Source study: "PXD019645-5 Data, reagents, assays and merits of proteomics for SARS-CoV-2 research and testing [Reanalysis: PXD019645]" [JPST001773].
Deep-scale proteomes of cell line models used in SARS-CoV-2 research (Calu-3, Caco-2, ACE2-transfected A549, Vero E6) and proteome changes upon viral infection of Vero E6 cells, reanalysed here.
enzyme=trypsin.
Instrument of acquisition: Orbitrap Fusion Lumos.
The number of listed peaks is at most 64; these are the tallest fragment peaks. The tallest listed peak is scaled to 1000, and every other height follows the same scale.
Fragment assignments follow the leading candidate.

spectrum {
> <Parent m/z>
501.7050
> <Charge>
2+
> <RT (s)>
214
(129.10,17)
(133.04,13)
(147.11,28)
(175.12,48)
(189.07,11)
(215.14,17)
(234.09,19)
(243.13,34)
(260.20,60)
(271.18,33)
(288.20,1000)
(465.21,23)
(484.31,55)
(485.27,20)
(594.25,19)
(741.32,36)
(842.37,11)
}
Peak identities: 147.11: y1 +K; 465.21: y4 +GC[Carbamidomethyl]T; 594.25: y5 +E; 741.32: y6 +F; 842.37: y7 +T; 129.10: y1-H2O; 133.04: a1; 234.09: a2
First choice: C[Carbamidomethyl]TFEGC[Carbamidomethyl]TK - 90%
PTMs: carbamidomethylation on C1 and carbamidomethylation on C6
Elemental formula: C40H63N11O15S2
Monoisotopic mass: 1001.3947 Da
Precursor error: +0.8 ppm
Matched intensity: 12%
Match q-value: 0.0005